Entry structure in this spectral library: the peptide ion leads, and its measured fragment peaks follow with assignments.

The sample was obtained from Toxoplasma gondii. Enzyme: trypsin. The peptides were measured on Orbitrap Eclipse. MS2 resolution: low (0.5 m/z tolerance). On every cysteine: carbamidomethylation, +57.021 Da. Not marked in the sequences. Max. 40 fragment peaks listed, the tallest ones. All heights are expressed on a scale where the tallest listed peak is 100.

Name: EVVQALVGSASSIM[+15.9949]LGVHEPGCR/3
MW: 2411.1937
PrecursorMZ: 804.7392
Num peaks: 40
229.13 23 b2
489.25 34 y4
558.48 26
588.53 28
591.46 22
594.26 25
617.58 22
618.42 24 y5
636.39 22
640.19 32 b6
642.49 25
649.07 23
675.31 30
689.87 28
708.55 27
719.77 31
727.23 27
730.38 36
731.55 28
740.59 31
749.79 22
755.45 33 y6
756.52 24
765.60 26 y14^2+
786.59 40
787.52 34
796.23 33 b8
837.57 100 y16^2+
838.53 26
862.48 26
876.99 24
886.84 42 y17^2+
887.79 41
911.56 26 y8
943.71 27 y18^2+
947.74 22
979.17 23 y19^2+
979.89 27
1024.56 24 y9
1043.33 27 y20^2+
Confidence: confident